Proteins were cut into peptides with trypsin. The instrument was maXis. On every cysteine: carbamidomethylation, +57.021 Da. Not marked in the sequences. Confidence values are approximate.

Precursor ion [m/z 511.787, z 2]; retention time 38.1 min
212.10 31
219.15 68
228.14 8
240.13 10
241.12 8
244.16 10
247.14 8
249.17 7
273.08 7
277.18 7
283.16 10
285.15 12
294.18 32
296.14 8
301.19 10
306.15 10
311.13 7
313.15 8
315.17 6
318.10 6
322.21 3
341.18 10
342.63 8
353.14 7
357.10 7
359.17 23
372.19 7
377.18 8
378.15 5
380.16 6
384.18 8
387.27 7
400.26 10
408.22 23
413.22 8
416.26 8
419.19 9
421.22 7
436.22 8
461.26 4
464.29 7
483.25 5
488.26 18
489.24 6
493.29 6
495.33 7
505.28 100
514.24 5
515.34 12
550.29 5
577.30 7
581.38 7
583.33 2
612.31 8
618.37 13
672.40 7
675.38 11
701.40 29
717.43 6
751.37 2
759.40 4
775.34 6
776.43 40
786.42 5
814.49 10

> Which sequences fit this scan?
FVTGLPNFK - 0.99

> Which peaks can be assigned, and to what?
| m/z | ion |
|---|---|
| 294.18 | y2 |
| 408.22 | y3 |
| 505.28 | y4 |
| 675.38 | y6 |
| 776.43 | y7 |
| 759.40 | y7-NH3 |
| 219.15 | a2 |
| 212.10 | internal-PN |
| 359.17 | internal-PNF |

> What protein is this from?
Transcription initiation factor IIF subunit alpha (RAP74, Q9SU25), residues 76 to 84 (not unique: other genes encoding it, 4).

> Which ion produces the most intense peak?
The annotation at m/z 505.28 is y4, which stands for the last 4 residues (PNFK), charge 1+.

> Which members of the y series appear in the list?
y2, y3, y4, y6 and y7.

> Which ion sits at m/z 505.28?
The peak at m/z 505.28 comes from y4, that is, the last 4 residues (PNFK), charge 1+.